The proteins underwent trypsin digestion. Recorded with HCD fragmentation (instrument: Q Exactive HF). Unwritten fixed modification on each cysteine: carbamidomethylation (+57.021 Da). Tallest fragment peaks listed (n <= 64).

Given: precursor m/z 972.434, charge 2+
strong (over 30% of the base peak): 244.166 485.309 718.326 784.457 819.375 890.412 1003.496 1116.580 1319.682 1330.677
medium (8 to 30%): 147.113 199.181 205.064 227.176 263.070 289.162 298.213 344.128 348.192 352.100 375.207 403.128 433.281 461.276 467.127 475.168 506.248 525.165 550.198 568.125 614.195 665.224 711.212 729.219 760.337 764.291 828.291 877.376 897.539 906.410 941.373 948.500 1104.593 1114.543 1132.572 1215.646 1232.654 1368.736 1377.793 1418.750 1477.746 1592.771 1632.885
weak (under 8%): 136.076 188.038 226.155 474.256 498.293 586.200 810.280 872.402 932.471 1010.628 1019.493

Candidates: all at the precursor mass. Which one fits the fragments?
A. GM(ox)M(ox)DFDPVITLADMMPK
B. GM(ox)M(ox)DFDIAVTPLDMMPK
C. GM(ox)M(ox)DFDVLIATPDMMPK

Candidate C: GM(ox)M(ox)DFDVLIATPDMMPK. Looking at matched b and y ions, we get 13 for A, 14 for B and 20 for C.

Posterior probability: 99%
Marked peaks: 147.113: y1, 244.166: y2, 375.207: y3, 506.248: y4, 718.326: y6, 819.375: y7, 890.412: y8, 1003.496: y9, 1116.580: y10, 1215.646: y11, 1330.677: y12, 1477.746: y13, 1592.771: y14, 205.064: b2, 352.100: b3, 467.127: b4, 614.195: b5, 729.219: b6, 828.291: b7, 941.373: b8, 226.155: y2-H2O, 872.402: y8-H2O, 403.128: b4-CH4SO, 550.198: b5-CH4SO, 665.224: b6-CH4SO, 711.212: b6-H2O, 764.291: b7-CH4SO, 810.280: b7-H2O, 877.376: b8-CH4SO, 586.200: a5, 263.070: int(M(ox)D), 344.128: int(PDM), 475.168: int(PDMM), 525.165: int(M(ox)DFD)
Probably co-isolated: LIAYLNDELIPTTPALGK (2+, m/z 971.55): 227.176: b2, 298.213: b3, 461.276: b4, 485.309: y5, 784.457: y8, 897.539: y9, 932.471: b8, 1010.628: y10, 1368.736: y13